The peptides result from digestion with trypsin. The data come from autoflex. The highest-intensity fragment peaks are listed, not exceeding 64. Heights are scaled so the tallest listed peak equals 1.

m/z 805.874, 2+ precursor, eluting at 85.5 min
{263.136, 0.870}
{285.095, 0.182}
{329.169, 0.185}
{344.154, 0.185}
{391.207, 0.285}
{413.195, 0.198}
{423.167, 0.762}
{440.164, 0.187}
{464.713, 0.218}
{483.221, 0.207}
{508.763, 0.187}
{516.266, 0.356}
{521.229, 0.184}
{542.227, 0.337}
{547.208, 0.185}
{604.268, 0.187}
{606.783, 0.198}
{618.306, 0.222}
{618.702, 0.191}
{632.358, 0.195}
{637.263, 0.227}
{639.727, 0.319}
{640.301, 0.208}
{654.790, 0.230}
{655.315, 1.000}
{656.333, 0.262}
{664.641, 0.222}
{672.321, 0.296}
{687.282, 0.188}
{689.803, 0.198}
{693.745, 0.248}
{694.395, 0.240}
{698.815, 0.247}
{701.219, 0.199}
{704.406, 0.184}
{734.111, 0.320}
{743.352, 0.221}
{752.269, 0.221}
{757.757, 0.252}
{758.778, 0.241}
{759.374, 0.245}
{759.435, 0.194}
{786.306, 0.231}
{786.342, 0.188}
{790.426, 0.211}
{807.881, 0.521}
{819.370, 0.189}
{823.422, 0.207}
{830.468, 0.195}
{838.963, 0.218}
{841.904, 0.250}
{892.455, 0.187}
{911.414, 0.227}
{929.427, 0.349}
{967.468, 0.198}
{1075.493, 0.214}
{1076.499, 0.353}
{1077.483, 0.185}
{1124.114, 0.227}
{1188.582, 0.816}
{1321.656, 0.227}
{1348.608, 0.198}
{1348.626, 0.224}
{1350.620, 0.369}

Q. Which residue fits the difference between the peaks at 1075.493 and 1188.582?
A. The distance between the peaks is 113.089, which fits the residue mass of leucine or isoleucine (L/I), 113.084.

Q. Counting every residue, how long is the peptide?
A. The peptide is 12 residues long.

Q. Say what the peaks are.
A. {"y2+": 263.136, "y3+": 423.167, "b3+": 413.195, "b4+": 542.227, "b5+": 655.315, "b7++": 464.713, "b8+": 1075.493, "b9+": 1188.582, "b10+": 1348.608, "b7-NH3+": 911.414}

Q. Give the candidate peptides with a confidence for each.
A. HFQEISWFLC[+57.0215]PF
Match probability: 0.99